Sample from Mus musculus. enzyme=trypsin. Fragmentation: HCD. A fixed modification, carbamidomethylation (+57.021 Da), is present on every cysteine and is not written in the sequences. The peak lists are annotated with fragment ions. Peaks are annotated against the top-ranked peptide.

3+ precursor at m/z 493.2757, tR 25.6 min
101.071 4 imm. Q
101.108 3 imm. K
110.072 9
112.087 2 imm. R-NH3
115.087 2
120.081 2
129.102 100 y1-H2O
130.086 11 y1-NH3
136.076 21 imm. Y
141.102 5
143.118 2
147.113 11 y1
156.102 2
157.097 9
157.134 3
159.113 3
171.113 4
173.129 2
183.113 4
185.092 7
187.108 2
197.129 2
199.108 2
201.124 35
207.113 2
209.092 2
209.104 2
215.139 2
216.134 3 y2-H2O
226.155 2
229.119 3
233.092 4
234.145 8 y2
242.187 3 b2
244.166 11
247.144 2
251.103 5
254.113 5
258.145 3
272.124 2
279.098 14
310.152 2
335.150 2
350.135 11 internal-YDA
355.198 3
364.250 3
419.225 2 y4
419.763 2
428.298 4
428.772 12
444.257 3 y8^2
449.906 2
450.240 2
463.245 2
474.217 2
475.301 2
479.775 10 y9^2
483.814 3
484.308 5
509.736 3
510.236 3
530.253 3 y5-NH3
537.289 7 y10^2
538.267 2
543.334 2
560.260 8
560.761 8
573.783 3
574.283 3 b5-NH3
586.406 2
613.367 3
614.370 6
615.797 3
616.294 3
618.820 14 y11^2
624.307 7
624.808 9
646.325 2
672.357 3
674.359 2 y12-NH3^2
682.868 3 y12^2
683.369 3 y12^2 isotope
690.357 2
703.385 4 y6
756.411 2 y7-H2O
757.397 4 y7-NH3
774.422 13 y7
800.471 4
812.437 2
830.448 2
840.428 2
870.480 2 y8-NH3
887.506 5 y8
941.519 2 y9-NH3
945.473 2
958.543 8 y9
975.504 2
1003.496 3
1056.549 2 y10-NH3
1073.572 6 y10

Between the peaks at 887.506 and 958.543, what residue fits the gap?
The two peaks differ by 71.037; this matches alanine (A), residue mass 71.037.

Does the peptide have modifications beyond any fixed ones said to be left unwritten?
Nope.

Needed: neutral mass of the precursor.
First m/z − 1.00728, then × 3: 1476.805 Da.

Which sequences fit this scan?
IKYDAIARQGQSK [99%]